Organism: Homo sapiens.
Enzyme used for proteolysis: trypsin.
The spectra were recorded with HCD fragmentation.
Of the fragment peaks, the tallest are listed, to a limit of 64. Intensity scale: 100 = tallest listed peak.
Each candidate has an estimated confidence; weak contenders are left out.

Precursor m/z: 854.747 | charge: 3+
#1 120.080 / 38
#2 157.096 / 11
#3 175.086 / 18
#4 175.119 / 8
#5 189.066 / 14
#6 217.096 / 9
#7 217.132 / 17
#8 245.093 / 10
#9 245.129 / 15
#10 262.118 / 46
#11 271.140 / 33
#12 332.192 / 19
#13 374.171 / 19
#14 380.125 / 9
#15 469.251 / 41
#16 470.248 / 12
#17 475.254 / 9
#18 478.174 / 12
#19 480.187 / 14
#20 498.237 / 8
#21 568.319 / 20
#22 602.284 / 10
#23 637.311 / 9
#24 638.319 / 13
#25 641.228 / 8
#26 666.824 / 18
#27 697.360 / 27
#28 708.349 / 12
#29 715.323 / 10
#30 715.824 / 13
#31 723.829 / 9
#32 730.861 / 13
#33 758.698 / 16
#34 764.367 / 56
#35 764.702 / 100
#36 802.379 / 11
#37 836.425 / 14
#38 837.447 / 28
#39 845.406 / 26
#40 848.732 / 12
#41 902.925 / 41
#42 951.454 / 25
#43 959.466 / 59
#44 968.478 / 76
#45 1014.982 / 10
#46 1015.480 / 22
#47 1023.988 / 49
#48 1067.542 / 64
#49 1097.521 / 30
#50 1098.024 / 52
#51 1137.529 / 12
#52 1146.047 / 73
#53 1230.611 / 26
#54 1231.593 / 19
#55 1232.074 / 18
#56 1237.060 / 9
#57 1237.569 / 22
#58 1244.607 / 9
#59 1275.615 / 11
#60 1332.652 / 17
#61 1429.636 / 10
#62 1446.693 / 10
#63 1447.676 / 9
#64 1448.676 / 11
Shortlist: {"VGNPFELDTQQGPQVDKEQFER picked at isotope +1": "highly likely"}
Modified residues: none
Monoisotopic mass: 2560.2194 Da
Bond coverage: 13 of 21
Protein's organism: Homo sapiens
Measured neutral mass: 2561.219 Da (M+1 peak)
Peak identities:
175.119  y(1)
836.425  y(6)
951.454  y(7)
638.319  y(10)++
1332.652  y(11)
666.824  y(11)++
730.861  y(12)++
845.406  y(14)++
902.925  y(15)++
959.466  y(16)++
1023.988  y(17)++
1097.521  y(18)++
1146.047  y(19)++
764.367  y(19)+++
802.379  y(20)+++
157.096  b(2)
271.140  b(3)
1014.982  y(17)-H2O++
1015.480  y(17)-NH3++
1137.529  y(19)-NH3++
498.237  b(5)-NH3
848.732  p-NH3+++
374.171  PFE internal
602.284  PFELD internal
120.080  imm. F
764.702  y(19)+++ isotope
1098.024  y(18)++ isotope